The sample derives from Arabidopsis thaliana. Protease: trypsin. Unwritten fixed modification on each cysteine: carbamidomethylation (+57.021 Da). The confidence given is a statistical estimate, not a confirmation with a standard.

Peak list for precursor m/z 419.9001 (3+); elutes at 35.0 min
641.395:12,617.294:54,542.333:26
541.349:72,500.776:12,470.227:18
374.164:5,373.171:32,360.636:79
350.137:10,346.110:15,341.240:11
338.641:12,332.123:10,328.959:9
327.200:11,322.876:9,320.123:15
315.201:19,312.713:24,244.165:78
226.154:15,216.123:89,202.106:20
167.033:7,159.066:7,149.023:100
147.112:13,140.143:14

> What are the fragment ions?
y1 at 147.11 | y2-H2O at 226.15 | y2 at 244.17 | y3 at 315.20 | VNI internal at 327.20 | b3 at 373.17 | b4 at 470.23 | y9 2+ at 500.78 | y5 at 542.33 | b5 at 617.29 | y6 at 641.40

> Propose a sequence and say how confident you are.
#1 KEDPFVNIAPK 0.99

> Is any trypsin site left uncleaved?
1 altogether: after K1.

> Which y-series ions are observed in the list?
y1, y2, y3, y5, y6 and y9.

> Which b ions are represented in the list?
b3, b4 and b5.